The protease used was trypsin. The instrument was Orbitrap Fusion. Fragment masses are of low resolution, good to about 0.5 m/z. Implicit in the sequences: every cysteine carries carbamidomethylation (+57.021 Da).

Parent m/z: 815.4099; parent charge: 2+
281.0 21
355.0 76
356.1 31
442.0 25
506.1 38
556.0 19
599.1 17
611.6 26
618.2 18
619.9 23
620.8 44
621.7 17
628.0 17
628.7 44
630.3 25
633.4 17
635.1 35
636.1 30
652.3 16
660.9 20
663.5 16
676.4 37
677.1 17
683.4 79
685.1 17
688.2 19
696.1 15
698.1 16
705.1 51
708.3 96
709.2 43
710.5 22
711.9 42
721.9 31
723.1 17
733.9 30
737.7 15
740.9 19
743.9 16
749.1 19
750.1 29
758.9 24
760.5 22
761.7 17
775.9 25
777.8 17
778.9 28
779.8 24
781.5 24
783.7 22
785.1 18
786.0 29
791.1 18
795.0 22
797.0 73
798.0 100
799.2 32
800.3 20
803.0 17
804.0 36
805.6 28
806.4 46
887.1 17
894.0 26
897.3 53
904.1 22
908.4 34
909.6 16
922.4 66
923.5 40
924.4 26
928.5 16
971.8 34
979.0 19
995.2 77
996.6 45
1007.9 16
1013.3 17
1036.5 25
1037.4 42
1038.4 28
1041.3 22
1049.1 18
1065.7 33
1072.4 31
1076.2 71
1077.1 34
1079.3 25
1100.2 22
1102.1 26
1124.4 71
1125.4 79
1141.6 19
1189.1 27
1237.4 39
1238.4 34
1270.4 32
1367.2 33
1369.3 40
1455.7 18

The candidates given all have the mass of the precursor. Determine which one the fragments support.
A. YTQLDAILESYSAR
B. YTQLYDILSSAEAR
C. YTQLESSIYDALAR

YTQLESSIYDALAR, candidate C. Matches among the b and y ions: 9 for A, 8 for B and 12 for C.

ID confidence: 99%
Assignments:
mz,ion
506.1,b(4)
618.2,b(5)-NH3
635.1,b(5)
683.4,y(12)++
705.1,b(6)-NH3
708.3,y(6)
709.2,y(6) iso1
733.9,y(13)++
806.4,parent-H2O++
908.4,y(8)
922.4,b(8)
923.5,b(8) iso1
995.2,y(9)
1124.4,y(10)
1237.4,y(11)
1238.4,y(11) iso1
1455.7,b(13)